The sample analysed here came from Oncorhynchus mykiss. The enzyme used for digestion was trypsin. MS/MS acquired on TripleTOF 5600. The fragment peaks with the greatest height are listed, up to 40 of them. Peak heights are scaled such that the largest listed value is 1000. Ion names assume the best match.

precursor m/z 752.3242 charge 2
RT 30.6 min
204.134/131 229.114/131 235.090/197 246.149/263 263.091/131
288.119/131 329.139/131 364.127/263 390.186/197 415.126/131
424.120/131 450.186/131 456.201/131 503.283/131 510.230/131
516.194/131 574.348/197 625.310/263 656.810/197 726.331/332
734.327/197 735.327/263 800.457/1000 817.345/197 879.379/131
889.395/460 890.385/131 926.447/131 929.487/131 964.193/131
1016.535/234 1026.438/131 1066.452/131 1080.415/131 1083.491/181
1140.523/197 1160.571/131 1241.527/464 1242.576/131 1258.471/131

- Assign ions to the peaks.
  726.331 y6, 889.395 y7 +Y, 1083.491 y9 +GH, 1140.523 y10 +G, 263.091 b2 +MM, 1258.471 b11, 1066.452 y9-NH3, 235.090 a2, 288.119 internal SEA

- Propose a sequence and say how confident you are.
  * MMTGGHYTYSEAR (99%)

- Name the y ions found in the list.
  y6, y7, y9 and y10.

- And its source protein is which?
  protein deglycase (LOC110528021, A0A060VNW3), residues 133 to 145.